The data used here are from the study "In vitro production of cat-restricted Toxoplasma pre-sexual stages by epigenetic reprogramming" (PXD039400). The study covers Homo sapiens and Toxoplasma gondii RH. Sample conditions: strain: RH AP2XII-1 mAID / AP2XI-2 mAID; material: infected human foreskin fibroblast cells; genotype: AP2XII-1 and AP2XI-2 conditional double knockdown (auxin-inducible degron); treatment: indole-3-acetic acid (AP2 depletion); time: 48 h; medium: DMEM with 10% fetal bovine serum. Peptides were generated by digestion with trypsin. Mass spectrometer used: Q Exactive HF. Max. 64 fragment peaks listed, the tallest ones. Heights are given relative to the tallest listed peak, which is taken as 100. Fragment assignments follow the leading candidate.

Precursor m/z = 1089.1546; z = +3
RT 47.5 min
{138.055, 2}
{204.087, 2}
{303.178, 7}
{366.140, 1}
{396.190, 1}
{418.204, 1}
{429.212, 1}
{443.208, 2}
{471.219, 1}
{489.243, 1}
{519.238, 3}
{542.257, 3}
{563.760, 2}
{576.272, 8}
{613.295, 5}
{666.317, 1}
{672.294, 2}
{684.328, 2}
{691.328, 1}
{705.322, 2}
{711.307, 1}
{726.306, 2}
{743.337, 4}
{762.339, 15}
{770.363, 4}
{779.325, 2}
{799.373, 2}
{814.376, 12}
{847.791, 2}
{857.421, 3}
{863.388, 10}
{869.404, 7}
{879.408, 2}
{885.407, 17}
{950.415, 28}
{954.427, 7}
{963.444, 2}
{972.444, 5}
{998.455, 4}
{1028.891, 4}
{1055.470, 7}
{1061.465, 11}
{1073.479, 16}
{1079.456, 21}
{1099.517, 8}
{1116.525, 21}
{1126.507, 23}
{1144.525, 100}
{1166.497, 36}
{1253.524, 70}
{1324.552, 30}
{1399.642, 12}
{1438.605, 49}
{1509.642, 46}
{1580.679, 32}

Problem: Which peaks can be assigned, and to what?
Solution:
ion	m/z
y3 +GAR	303.178
y4 +D	418.204
y5 +A	489.243
y6 +S	576.272
y7 +E	705.322
y8 +G	762.339
y9 +T	863.388
y10 +S	950.415
y11 +E	1079.456
y12 +S	1166.497
y13 +S	1253.524
y14 +A	1324.552
y15 +N	1438.605
y16 +A	1509.642
y17 +A	1580.679
y24 2+	1061.465
b5	672.294
b6 +A	743.337
b7 +A	814.376
b8 +A	885.407
b8 2+	443.208
b9 +S	972.444
b10 +T	1073.479
b11 +A	1144.525
b14 +PSA	1399.642
b6-NH3	726.306
b9-H2O	954.427
b10-H2O	1055.470
b11-H2O	1126.507
b11-H2O 2+	563.760
b14-H2O 2+	691.328
b16-H2O 2+	770.363
b22-NH3 2+	998.455
a11	1116.525
int(PSASAG)	471.219

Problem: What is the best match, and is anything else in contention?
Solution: QREEEAAASTAPSASAGAAANASSESTGESADGAR (0.95)

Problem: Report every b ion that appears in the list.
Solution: b5, b6, b7, b8, b9, b10, b11 and b14.